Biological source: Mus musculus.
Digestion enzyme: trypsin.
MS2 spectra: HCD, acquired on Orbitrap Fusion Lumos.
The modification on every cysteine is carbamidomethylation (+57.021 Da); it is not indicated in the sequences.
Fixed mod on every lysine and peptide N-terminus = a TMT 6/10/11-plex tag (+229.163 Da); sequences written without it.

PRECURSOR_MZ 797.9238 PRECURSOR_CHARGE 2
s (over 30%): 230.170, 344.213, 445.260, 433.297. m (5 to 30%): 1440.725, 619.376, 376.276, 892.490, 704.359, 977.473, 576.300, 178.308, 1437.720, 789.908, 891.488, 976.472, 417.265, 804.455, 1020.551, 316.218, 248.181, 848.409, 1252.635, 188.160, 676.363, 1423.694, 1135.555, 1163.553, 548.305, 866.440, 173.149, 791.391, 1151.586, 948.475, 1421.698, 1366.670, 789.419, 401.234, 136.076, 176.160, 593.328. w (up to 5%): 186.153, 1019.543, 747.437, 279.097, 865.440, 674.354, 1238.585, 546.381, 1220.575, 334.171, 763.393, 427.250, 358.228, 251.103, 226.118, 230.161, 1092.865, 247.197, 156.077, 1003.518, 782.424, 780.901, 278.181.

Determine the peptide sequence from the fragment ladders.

The precursor at m/z 797.9238, charge 2+, has a neutral mass of 1593.833 Da.

y series, C-terminal end first, starting from the mass of water plus a proton (19.018):
y1 376.276: +357.258 = K(+229.16)
y2 433.297: +57.021 = G
y3 619.376: +186.079 = W
y4 747.437: +128.061 = Q
y5 804.455: +57.018 = G
y6 891.488: +87.033 = S
y7 1019.543: +128.055 = Q
From the final y ion to the full peptide (MH+): 575.30 = a gap that this step does not resolve

b series | from N-terminus | start H+ (1.007):
b1 344.213: +343.206 = N with the terminal +229.16
b2 445.260: +101.047 = T
b3 576.300: +131.040 = M
b4 704.359: +128.059 = Q
b5 791.391: +87.032 = S
b6 848.409: +57.018 = G
b7 976.472: +128.063 = Q
Gap between the last b ion and the whole peptide (MH+, less water): 600.36 = a gap that this step does not resolve

The peptide in the match is NTMQSGQWGK, at 1593.834 Da by calculation.

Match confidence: 0.99
Peak identities: 376.28 y1 | 433.30 y2 | 619.38 y3 | 747.44 y4 | 804.46 y5 | 891.49 y6 | 1019.54 y7 | 344.21 b1 | 445.26 b2 | 576.30 b3 | 704.36 b4 | 791.39 b5 | 848.41 b6 | 976.47 b7 | 427.25 b2-18 | 316.22 a1 | 417.27 a2 | 548.31 a3 | 676.36 a4 | 763.39 a5 | 948.48 a7 | 230.17 whole tag